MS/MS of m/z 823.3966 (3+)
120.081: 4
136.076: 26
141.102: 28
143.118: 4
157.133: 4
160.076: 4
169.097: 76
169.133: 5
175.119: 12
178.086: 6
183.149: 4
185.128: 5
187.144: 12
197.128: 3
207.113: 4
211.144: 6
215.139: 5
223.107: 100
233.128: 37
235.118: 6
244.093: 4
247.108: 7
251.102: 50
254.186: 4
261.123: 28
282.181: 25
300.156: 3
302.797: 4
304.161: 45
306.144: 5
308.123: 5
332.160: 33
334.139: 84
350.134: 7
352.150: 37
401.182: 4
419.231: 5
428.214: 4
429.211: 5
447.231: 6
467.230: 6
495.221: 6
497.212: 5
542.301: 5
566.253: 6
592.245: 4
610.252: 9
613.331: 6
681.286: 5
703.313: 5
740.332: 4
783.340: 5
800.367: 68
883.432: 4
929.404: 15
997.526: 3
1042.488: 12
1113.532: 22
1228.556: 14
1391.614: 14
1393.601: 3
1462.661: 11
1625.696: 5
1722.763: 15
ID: SYTLPALPYAYDALEPHFDER
Estimated probability: 99%
Competing matches: none found
Modifications: none
Elemental formula: C115H162N26O35
Matched intensity: 90%
Bond coverage: 15 of 20
Species: Proteus mirabilis
Neutral mass: 2467.168 Da
Fragment assignments: a2 at 223.11, b3-H2O at 334.14, internal PA at 169.10, y6 at 800.37, b2 at 251.10, y2 at 304.16, internal PY-CO at 233.13, b3 at 352.15, internal PYA at 332.16, internal PA-CO at 141.10, internal PY at 261.12, Imm-Y at 136.08, internal LPA at 282.18, y9 at 1113.53, y14 at 1722.76, y7 at 929.40, y10 at 1228.56, y11 at 1391.61, y1 at 175.12, internal TL-CO at 187.14, y8 at 1042.49, y12 at 1462.66, internal PYAYD at 610.25, internal AYD at 350.13, internal PH at 235.12, internal PALPYA at 613.33, y4 at 566.25, b4-H2O at 447.23, internal PYAY at 495.22, internal LP at 211.14, internal AL at 185.13, internal PHFD at 497.21, y13 at 1625.70, y6-NH3 at 783.34, internal PYAYDA at 681.29, y5 at 703.31, internal TL at 215.14, internal AL-CO at 157.13, y3-H2O at 401.18, internal LP-CO at 183.15, Imm-F at 120.08, internal DAL at 300.16, internal TL-H2O at 197.13

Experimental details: Species listed for the study: Candida albicans and Proteus mirabilis HI4320. Recorded for this sample: strain: HI4320; medium: KBM cell culture medium; treatment: none (unconditioned medium); time: 5 h. Enzyme: trypsin. Instrument | Q Exactive HF.